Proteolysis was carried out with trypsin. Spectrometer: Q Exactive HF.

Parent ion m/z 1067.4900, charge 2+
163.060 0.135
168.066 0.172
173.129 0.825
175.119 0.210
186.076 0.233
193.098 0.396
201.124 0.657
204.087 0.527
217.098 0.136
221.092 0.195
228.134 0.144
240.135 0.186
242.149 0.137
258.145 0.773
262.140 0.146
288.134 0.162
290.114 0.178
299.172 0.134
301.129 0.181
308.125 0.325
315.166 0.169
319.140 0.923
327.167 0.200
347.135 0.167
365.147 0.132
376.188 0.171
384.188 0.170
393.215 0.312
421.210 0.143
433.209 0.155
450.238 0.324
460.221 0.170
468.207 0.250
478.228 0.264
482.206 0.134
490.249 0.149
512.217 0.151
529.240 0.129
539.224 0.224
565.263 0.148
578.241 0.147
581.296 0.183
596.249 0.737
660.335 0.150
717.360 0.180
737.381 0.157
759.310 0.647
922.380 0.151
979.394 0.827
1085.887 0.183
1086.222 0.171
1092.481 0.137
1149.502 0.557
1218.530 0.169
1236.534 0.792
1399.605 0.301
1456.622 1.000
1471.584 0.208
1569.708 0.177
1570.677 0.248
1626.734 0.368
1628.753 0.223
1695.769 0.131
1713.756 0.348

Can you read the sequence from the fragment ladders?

The uncharged mass of the precursor at m/z 1067.4900 (2+) is 2132.965 Da.

Reading from the C-terminal end, the y series starts at water plus a proton (19.018):
y2 319.140: +300.122 = perhaps H + Y, or N + W (order unknown)
y3 482.206: +163.066 = Y
y4 539.224: +57.018 = G
y5 596.249: +57.025 = G
y6 759.310: +163.061 = Y
y7 922.380: +163.070 = Y
y8 979.394: +57.014 = G
y9 1092.481: +113.087 = L/I
y10 1149.502: +57.021 = G
y11 1236.534: +87.032 = S
y12 1399.605: +163.071 = Y
y13 1456.622: +57.017 = G
y14 1569.708: +113.086 = L/I
y15 1626.734: +57.026 = G
y16 1713.756: +87.022 = S
Final y -> MH+: 420.22 = a gap of unknown composition

b series, reading in from the N-terminus, initial value a proton (1.007):
b2 201.124: +200.117 = perhaps L/I + S, or T + V (order unknown)
b3 258.145: +57.021 = G
b4 421.210: +163.065 = Y
b6 565.263: +144.053 = perhaps G + S (order unknown)

Sequence with mass gaps: [200.117 Da]GYSGLGYSGLGYYGGY[300.122 Da]. I and L are not distinguished.

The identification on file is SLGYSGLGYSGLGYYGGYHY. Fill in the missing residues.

200.117: SL, 200.116 by calculation
300.122: HY, 300.122 by calculation
Total: 2132.948 Da calculated, 2132.965 Da from the precursor.

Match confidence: 99%
Assignments: 319.140: y_2 +HY, 482.206: y_3 +Y, 539.224: y_4 +G, 596.249: y_5 +G, 759.310: y_6 +Y, 922.380: y_7 +Y, 979.394: y_8 +G, 1092.481: y_9 +L, 1149.502: y_10 +G, 1236.534: y_11 +S, 1399.605: y_12 +Y, 1456.622: y_13 +G, 1569.708: y_14 +L, 1626.734: y_15 +G, 1713.756: y_16 +S, 201.124: b_2 +SL, 258.145: b_3 +G, 421.210: b_4 +Y, 565.263: b_6 +SG, 301.129: y_2-H2O, 1218.530: y_11-H2O, 240.135: b_3-H2O, 660.335: b_7-H2O, 717.360: b_8-H2O, 173.129: a_2, 393.215: a_4, 193.098: internal GY-CO, 221.092: internal GY, 228.134: internal GLG, 290.114: internal GYS-H2O, 308.125: internal GYS, 315.166: internal SGLG, 365.147: internal GYSG